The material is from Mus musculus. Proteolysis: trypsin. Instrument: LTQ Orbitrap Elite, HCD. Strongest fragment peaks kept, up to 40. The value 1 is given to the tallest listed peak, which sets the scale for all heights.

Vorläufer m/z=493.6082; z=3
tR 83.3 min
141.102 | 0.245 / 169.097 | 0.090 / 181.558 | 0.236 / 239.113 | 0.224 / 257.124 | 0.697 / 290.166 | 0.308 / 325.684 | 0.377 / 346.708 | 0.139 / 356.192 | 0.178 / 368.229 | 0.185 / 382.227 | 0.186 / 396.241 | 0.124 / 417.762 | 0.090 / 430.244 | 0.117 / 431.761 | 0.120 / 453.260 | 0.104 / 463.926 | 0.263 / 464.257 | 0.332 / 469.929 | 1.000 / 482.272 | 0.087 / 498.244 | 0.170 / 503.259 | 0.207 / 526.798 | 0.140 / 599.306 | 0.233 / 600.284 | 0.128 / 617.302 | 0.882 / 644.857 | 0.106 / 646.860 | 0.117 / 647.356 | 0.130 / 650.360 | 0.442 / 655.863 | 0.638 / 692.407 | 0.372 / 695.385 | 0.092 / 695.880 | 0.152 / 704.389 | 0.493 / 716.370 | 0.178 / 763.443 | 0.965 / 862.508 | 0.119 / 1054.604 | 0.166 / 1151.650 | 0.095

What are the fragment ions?
a2 at 141.10, b2 at 169.10, y2-H2O at 239.11, y2 at 257.12, b6(2+) at 325.68, y3 at 356.19, b7(2+) at 382.23, b8(2+) at 431.76, y12(3+) at 469.93, internal IRPD at 482.27, internal NFVH at 498.24, y4 at 503.26, y5 at 617.30, y11-H2O(2+) at 646.86, y11-H2O(2+)+i at 647.36, b6 at 650.36, y11(2+) at 655.86, internal PIRPDI at 692.41, y12-H2O(2+) at 695.39, y12-NH3(2+) at 695.88, y12(2+) at 704.39, y6 at 716.37, b7 at 763.44, b8 at 862.51

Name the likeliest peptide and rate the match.
APIRPDIVNFVHT - 99%